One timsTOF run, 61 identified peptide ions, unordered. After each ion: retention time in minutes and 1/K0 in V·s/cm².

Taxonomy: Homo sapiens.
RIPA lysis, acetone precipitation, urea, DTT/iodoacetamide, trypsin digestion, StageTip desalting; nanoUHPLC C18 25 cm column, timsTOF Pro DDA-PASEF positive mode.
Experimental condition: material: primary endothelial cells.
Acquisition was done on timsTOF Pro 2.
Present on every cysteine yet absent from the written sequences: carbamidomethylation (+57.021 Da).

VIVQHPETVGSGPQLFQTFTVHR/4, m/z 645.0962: 41.9 min, 1/K0 0.965
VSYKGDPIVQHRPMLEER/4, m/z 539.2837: 17.6 min, 1/K0 0.856
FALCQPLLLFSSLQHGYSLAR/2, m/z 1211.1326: 61.6 min, 1/K0 1.413
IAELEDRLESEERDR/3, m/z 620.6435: 18.8 min, 1/K0 0.866
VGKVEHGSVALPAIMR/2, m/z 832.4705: 26.7 min, 1/K0 1.056
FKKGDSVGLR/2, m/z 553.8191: 7.9 min, 1/K0 0.907
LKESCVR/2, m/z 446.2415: 5.9 min, 1/K0 0.808
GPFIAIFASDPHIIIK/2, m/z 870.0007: 57.3 min, 1/K0 1.158
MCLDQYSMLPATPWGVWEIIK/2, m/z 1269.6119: 63.3 min, 1/K0 1.331
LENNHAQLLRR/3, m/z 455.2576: 9.1 min, 1/K0 0.741
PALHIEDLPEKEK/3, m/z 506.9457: 19.2 min, 1/K0 0.809
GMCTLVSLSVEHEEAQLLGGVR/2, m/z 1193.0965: 55.9 min, 1/K0 1.386
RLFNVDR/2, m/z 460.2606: 13.9 min, 1/K0 0.814
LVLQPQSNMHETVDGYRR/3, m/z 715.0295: 21.0 min, 1/K0 0.909
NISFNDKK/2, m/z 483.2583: 8.9 min, 1/K0 0.831
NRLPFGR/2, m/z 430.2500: 14.3 min, 1/K0 0.778
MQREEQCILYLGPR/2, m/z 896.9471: 30.4 min, 1/K0 1.139
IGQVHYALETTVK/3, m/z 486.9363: 21.6 min, 1/K0 0.726
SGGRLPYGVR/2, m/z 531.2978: 12.3 min, 1/K0 0.863
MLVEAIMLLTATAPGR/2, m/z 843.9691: 62.2 min, 1/K0 1.168
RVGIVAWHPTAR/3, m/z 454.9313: 18.7 min, 1/K0 0.797
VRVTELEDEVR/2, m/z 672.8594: 20.7 min, 1/K0 0.966
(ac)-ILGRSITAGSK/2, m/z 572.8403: 16.0 min, 1/K0 0.882
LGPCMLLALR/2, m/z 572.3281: 51.1 min, 1/K0 0.863
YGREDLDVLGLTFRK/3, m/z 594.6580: 41.1 min, 1/K0 0.879
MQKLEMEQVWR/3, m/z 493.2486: 29.3 min, 1/K0 0.785
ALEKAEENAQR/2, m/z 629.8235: 6.3 min, 1/K0 0.942
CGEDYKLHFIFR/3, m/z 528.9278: 33.8 min, 1/K0 0.779
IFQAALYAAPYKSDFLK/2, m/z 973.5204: 46.8 min, 1/K0 1.258
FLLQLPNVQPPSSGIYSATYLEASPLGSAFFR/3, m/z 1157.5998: 63.3 min, 1/K0 1.273
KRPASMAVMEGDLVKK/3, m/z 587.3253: 16.4 min, 1/K0 0.917
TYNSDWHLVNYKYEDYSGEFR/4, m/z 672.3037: 36.9 min, 1/K0 0.919
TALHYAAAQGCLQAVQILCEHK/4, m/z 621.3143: 37.7 min, 1/K0 0.871
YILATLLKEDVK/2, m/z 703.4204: 43.8 min, 1/K0 1.039
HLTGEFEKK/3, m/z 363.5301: 7.3 min, 1/K0 0.688
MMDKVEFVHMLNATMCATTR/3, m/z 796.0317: 48.8 min, 1/K0 0.955
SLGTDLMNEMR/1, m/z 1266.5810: 37.5 min, 1/K0 1.546
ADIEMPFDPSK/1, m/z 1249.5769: 36.6 min, 1/K0 1.531
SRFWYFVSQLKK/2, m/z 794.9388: 38.1 min, 1/K0 1.042
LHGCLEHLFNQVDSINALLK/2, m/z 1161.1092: 55.0 min, 1/K0 1.304
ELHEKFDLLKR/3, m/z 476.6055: 19.5 min, 1/K0 0.738
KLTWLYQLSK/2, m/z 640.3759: 38.0 min, 1/K0 0.952
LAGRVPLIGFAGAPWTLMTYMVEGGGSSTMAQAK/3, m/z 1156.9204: 63.1 min, 1/K0 1.200
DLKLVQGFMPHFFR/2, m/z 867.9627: 55.9 min, 1/K0 1.135
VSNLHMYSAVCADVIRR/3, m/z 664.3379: 27.6 min, 1/K0 0.921
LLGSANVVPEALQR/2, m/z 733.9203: 37.3 min, 1/K0 1.017
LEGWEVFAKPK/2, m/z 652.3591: 33.3 min, 1/K0 0.999
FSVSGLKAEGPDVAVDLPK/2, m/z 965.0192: 42.4 min, 1/K0 1.194
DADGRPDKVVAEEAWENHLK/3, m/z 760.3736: 23.9 min, 1/K0 1.008
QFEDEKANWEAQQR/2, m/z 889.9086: 13.9 min, 1/K0 1.054
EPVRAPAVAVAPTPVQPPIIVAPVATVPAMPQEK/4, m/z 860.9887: 56.1 min, 1/K0 1.107
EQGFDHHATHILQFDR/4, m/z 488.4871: 22.1 min, 1/K0 0.820
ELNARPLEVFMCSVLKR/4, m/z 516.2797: 56.7 min, 1/K0 0.820
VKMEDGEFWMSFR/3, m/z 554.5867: 45.6 min, 1/K0 0.807
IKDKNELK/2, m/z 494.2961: 4.3 min, 1/K0 0.811
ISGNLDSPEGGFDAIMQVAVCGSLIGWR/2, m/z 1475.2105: 63.3 min, 1/K0 1.404
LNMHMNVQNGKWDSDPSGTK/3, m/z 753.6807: 21.3 min, 1/K0 0.949
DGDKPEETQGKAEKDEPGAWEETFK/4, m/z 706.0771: 19.7 min, 1/K0 0.931
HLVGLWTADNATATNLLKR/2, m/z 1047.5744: 41.2 min, 1/K0 1.314
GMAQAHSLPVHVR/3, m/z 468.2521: 14.7 min, 1/K0 0.769
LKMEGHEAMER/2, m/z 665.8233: 8.4 min, 1/K0 0.943